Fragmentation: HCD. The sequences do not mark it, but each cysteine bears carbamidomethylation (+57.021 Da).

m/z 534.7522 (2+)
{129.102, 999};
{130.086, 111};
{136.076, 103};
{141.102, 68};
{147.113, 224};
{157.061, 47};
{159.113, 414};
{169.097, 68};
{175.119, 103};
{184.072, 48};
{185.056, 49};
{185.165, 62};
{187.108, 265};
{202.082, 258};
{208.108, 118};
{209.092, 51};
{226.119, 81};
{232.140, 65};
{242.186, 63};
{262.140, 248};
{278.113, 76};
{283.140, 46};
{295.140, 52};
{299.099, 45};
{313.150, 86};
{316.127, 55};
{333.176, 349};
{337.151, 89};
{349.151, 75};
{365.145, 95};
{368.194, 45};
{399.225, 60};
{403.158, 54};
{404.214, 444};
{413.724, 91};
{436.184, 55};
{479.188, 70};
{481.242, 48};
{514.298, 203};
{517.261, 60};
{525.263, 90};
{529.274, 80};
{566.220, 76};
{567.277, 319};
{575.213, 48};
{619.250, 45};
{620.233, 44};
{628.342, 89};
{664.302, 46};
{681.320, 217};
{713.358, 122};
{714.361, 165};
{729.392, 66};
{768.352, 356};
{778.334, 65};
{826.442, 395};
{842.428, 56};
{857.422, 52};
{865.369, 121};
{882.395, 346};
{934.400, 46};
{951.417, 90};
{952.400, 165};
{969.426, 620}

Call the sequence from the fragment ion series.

With a charge of 2+, the precursor at m/z 534.7522 amounts to 1067.490 Da as a neutral molecule.

Reading from the C-terminal end, the y series starts at water plus a proton (19.018):
y1 147.113: +128.095 = K
y2 262.140: +115.027 = D
y3 333.176: +71.036 = A
y4 404.214: +71.038 = A
y5 567.277: +163.063 = Y
y6 681.320: +114.043 = N
y7 768.352: +87.032 = S
y8 882.395: +114.043 = N
y9 969.426: +87.031 = S
Step from the last y ion to MH+: 99.07 = V

Matched to VSNSNYAADK, 1067.488 Da calc.

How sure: firm, 99%
Interpreted peaks: [(129.102, "y1-H2O"), (130.086, "y1-NH3"), (136.076, "immonium Y"), (147.113, "y1"), (159.113, "a2"), (169.097, "b2-H2O"), (184.072, "SN-H2O internal"), (187.108, "b2"), (202.082, "SN internal"), (262.140, "y2"), (278.113, "NY internal"), (283.140, "b3-H2O"), (316.127, "NSN internal"), (333.176, "y3"), (349.151, "NYA internal"), (365.145, "SNY internal"), (403.158, "SNSN internal"), (404.214, "y4"), (436.184, "SNYA internal"), (479.188, "NSNY internal"), (567.277, "y5"), (681.320, "y6"), (768.352, "y7"), (865.369, "y8-NH3"), (882.395, "y8"), (951.417, "y9-H2O"), (952.400, "y9-NH3"), (969.426, "y9")]